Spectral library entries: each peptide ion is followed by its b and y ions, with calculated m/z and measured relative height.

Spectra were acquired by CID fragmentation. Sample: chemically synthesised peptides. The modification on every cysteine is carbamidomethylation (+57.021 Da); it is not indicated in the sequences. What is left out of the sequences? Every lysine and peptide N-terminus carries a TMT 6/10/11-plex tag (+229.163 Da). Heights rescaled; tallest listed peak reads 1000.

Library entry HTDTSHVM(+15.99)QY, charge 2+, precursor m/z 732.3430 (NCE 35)
- 310.140 60 "y2+"
- 367.229 30 "b1+"
- 441.195 30 "y7++"
- 454.725 190 "b6++"
- 457.175 210 "y3+"
- 468.277 30 "b2+"
- 504.259 250 "b7++"
- 556.244 80 "y4+"
- 577.777 420 "b8++"
- 583.304 370 "b3+"
- 641.806 1000 "b9++"
- 684.351 90 "b4+"
- 693.302 120 "y5+"
- 771.383 90 "b5+"
- 780.334 40 "y6+"
- 881.382 180 "y7+"
- 908.442 280 "b6+"
- 996.409 20 "y8+"
- 1007.511 530 "b7+"
- 1097.457 40 "y9+"
- 1154.546 70 "b8+"

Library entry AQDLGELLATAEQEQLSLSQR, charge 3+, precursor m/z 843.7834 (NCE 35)
- 303.178 108 "y2+"
- 390.210 1000 "y3+"
- 503.294 540 "y4+"
- 544.293 81 "b3+"
- 590.326 892 "y5+"
- 657.377 108 "b4+"
- 695.352 27 "y12++"
- 703.410 270 "y6+"
- 714.398 54 "b5+"
- 730.871 54 "y13++"
- 787.413 81 "y14++"
- 831.468 297 "y7+"
- 908.476 54 "y16++"
- 956.525 243 "b7+"
- 960.511 162 "y8+"
- 993.529 27 "y18++"
- 1051.042 27 "y19++"
- 1069.609 324 "b8+"
- 1088.569 108 "y9+"
- 1115.072 162 "y20++"
- 1140.646 297 "b9+"
- 1217.612 108 "y10+"
- 1241.694 189 "b10+"
- 1288.649 27 "y11+"
- 1312.731 135 "b11+"
- 1441.774 54 "b12+"

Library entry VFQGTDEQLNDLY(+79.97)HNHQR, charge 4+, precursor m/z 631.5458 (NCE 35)
- 303.178 50 "y2+"
- 329.239 100 "b1+"
- 346.173 30 "y5++"
- 440.236 30 "y3+"
- 463.874 60 "y10+++"
- 467.688 50 "y6++"
- 476.307 210 "b2+"
- 506.560 70 "y11+++"
- 524.230 130 "y7++"
- 549.574 130 "y12+++"
- 554.279 40 "y4+"
- 581.743 170 "y8++"
- 587.916 200 "y13+++"
- 604.366 370 "b3+"
- 621.599 60 "y14+++"
- 638.765 380 "y9++"
- 640.606 50 "y15+++"
- 661.387 190 "b4+"
- 691.338 40 "y5+"
- 695.307 1000 "y10++"
- 732.315 30 "y17+++"
- 759.336 220 "y11++"
- 762.435 180 "b5+"
- 783.688 20 "b17+++"
- 823.857 310 "y12++"
- 877.462 130 "b6+"
- 881.371 710 "y13++"
- 931.895 100 "y14++"
- 934.368 30 "y6+"
- 960.405 240 "y15++"
- 1006.504 40 "b7+"
- 1134.563 40 "b8+"

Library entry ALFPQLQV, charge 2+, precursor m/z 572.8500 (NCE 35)
- 246.145 200 "y2+"
- 359.229 120 "y3+"
- 414.291 100 "b2+"
- 561.360 1000 "b3+"
- 584.340 600 "y5+"
- 731.409 60 "y6+"
- 786.471 700 "b5+"
- 899.555 660 "b6+"

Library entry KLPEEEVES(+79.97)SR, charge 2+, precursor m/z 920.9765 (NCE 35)
- 262.151 140 "y2+"
- 329.134 10 "y5++"
- 393.655 20 "y6++"
- 429.149 170 "y3+"
- 458.176 40 "y7++"
- 528.329 40 "b5++"
- 558.192 100 "y4+"
- 571.224 20 "y9++"
- 587.428 780 "b1+"
- 592.850 60 "b6++"
- 627.766 60 "y10++"
- 642.384 80 "b7++"
- 657.260 170 "y5+"
- 700.512 1000 "b2+"
- 706.906 160 "b8++"
- 786.303 200 "y6+"
- 790.405 160 "b9++"
- 797.565 150 "b3+"
- 833.921 200 "b10++"
- 926.608 310 "b4+"
- 1044.388 230 "y8+"
- 1055.650 460 "b5+"
- 1141.441 650 "y9+"
- 1184.693 730 "b6+"
- 1254.525 280 "y10+"
- 1283.761 240 "b7+"
- 1412.804 510 "b8+"
- 1666.834 70 "b10+"

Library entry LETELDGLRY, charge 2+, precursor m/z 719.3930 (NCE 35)
- 338.182 10 "y2+"
- 343.254 60 "b1+"
- 472.297 120 "b2+"
- 508.288 990 "y4+"
- 573.345 40 "b3+"
- 623.315 20 "y5+"
- 628.856 210 "b9++"
- 702.387 170 "b4+"
- 736.399 100 "y6+"
- 815.471 70 "b5+"
- 865.441 20 "y7+"
- 930.498 1000 "b6+"
- 966.489 90 "y8+"
- 987.520 70 "b7+"
- 1095.532 60 "y9+"
- 1100.604 50 "b8+"

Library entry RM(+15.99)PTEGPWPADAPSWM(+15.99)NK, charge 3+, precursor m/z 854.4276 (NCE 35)
- 376.276 108 "y1+"
- 430.729 81 "b5++"
- 490.319 54 "y2+"
- 504.263 108 "y6++"
- 507.766 27 "b7++"
- 600.805 81 "b8++"
- 649.332 54 "b9++"
- 681.340 108 "y10++"
- 684.850 27 "b10++"
- 731.407 27 "b4+"
- 742.364 1000 "b11++"
- 774.379 54 "y11++"
- 777.882 243 "b12++"
- 822.906 648 "y12++"
- 823.433 135 "y4+"
- 826.409 135 "b13++"
- 910.465 27 "y5+"
- 917.471 54 "b6+"
- 962.964 54 "b15++"
- 1007.518 162 "y6+"
- 1014.524 162 "b7+"
- 1036.482 27 "b16++"
- 1078.555 351 "y7+"
- 1093.503 54 "b17++"
- 1193.582 54 "y8+"
- 1200.603 54 "b8+"
- 1361.672 54 "y10+"
- 1554.757 27 "b12+"
- 1701.826 27 "y13+"

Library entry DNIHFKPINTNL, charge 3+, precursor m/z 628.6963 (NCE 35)
- 345.197 20 "b1+"
- 355.195 50 "b4++"
- 428.729 20 "b5++"
- 459.240 20 "b2+"
- 572.324 100 "b3+"
- 574.320 20 "y5+"
- 588.353 10 "y8++"
- 607.358 1000 "b6++"
- 655.885 30 "b7++"
- 656.882 30 "y9++"
- 671.372 140 "y6+"
- 709.383 50 "b4+"
- 712.427 110 "b8++"
- 713.424 40 "y10++"
- 769.448 80 "b9++"
- 770.446 40 "y11++"
- 819.972 30 "b10++"
- 856.451 20 "b5+"
- 1028.630 30 "y7+"
- 1175.699 10 "y8+"

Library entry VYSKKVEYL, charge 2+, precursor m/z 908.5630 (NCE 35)
- 329.239 60 "b1+"
- 468.800 20 "b4++"
- 492.302 30 "b2+"
- 579.334 20 "b3+"
- 619.400 20 "y6++"
- 647.429 250 "b5++"
- 662.916 20 "y7++"
- 696.963 400 "b6++"
- 744.447 180 "y8++"
- 761.484 1000 "b7++"
- 843.016 630 "b8++"
- 880.534 60 "y5+"
- 936.592 40 "b4+"
- 1237.792 40 "y6+"
- 1324.824 90 "y7+"
- 1487.887 150 "y8+"

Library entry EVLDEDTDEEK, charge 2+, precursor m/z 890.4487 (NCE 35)
- 359.213 280 "b1+"
- 376.276 230 "y1+"
- 458.281 300 "b2+"
- 505.318 190 "y2+"
- 571.365 190 "b3+"
- 634.361 700 "y3+"
- 686.392 1000 "b4+"
- 749.388 100 "y4+"
- 815.435 220 "b5+"
- 850.436 670 "y5+"
- 930.462 670 "b6+"
- 965.462 200 "y6+"
- 1031.509 50 "b7+"
- 1094.505 660 "y7+"
- 1146.536 650 "b8+"
- 1209.532 280 "y8+"
- 1275.579 150 "b9+"
- 1322.616 240 "y9+"
- 1404.622 140 "b10+"
- 1421.684 190 "y10+"

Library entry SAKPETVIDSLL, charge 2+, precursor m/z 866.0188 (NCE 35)
- 536.824 70 "b6++"
- 586.358 160 "b7++"
- 642.900 190 "b8++"
- 700.414 1000 "b9++"
- 743.930 560 "b10++"
- 745.497 110 "b3+"
- 760.445 10 "y7+"
- 800.472 360 "b11++"
- 842.550 20 "b4+"
- 971.593 30 "b5+"
- 986.540 40 "y9+"
- 1072.640 20 "b6+"
- 1171.709 40 "b7+"
- 1284.793 30 "b8+"
- 1343.798 20 "y10+"
- 1414.835 10 "y11+"

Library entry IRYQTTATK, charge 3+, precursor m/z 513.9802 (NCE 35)
- 188.642 10 "y1++"
- 239.165 10 "y2++"
- 250.181 60 "b2++"
- 331.713 30 "b3++"
- 343.254 30 "b1+"
- 375.732 20 "y5++"
- 376.276 190 "y1+"
- 395.742 60 "b4++"
- 439.761 40 "y6++"
- 446.266 70 "b5++"
- 477.323 340 "y2+"
- 496.790 330 "b6++"
- 499.355 1000 "b2+"
- 521.293 10 "y7++"
- 532.309 70 "b7++"
- 548.361 250 "y3+"
- 582.832 60 "b8++"
- 599.343 40 "y8++"
- 649.408 170 "y4+"
- 662.419 60 "b3+"
- 750.456 70 "y5+"
- 790.477 20 "b4+"
- 1041.578 10 "y7+"
- 1063.610 20 "b7+"
- 1164.657 10 "b8+"

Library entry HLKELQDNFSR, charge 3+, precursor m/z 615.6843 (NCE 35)
- 262.151 10 "y2+"
- 367.229 80 "b1+"
- 409.219 10 "y3+"
- 419.289 90 "b3++"
- 480.313 70 "b2+"
- 483.810 180 "b4++"
- 523.262 500 "y4+"
- 540.352 100 "b5++"
- 604.382 110 "b6++"
- 638.289 50 "y5+"
- 661.895 1000 "b7++"
- 683.370 140 "y9++"
- 718.917 230 "b8++"
- 739.912 280 "y10++"
- 766.348 70 "y6+"
- 792.451 100 "b9++"
- 835.967 170 "b10++"
- 837.571 90 "b3+"
- 879.432 90 "y7+"
- 1008.474 40 "y8+"